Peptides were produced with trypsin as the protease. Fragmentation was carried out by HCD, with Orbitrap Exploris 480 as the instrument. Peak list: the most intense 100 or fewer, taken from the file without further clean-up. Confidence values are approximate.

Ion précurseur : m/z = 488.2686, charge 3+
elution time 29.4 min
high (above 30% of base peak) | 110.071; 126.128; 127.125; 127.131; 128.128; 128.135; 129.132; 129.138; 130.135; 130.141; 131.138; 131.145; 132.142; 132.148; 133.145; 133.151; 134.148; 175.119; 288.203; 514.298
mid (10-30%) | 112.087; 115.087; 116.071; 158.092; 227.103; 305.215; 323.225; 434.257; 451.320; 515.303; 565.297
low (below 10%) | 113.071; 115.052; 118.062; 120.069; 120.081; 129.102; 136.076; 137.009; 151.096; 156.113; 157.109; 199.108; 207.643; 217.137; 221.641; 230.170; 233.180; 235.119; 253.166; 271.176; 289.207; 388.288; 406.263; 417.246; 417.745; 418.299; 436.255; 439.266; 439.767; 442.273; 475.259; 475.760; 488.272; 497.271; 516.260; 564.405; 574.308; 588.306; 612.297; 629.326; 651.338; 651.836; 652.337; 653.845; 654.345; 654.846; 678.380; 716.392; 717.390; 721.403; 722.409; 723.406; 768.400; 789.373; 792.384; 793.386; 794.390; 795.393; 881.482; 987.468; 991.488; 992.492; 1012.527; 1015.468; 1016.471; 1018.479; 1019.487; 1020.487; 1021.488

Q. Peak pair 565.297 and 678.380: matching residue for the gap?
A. The match is leucine or isoleucine (L/I): gap 113.083, residue mass 113.084.

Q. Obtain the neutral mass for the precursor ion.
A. 1461.784 Da, which is the difference m/z − 1.00728 multiplied by 3.

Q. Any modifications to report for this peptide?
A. Yes, this peptide has a TMTpro tag on the N-terminus.

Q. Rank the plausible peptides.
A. (+304.21)-EMLRDPELR (confidence 0.99)

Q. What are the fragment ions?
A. 112.087: Imm-R-NH3 | 126.128: reporter | 127.125: reporter | 127.131: reporter | 128.128: reporter | 128.135: reporter | 129.132: reporter | 129.138: reporter | 130.135: reporter | 130.141: reporter | 131.138: reporter | 131.145: reporter | 132.142: reporter | 132.148: reporter | 133.145: reporter | 133.151: reporter | 134.148: reporter | 157.109: y1-H2O | 158.092: y1-NH3 | 175.119: y1 | 199.108: PE-CO internal | 227.103: PE internal | 271.176: y2-NH3 | 288.203: y2 | 289.207: y2 isotope | 305.215: whole tag | 406.263: a1 | 417.246: y3 | 417.745: b4++ | 434.257: b1 | 475.259: b5++ | 475.760: b5++ isotope | 488.272: precursor+++ | 497.271: y4-NH3 | 514.298: y4 | 515.303: y4 isotope | 516.260: MLRD internal | 565.297: b2 | 588.306: b7++ | 612.297: y5-NH3 | 629.326: y5 | 678.380: b3 | 768.400: y6-NH3 | 881.482: y7-NH3 | 1012.527: y8-NH3

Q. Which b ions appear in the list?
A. b1, b2, b3, b4, b5 and b7.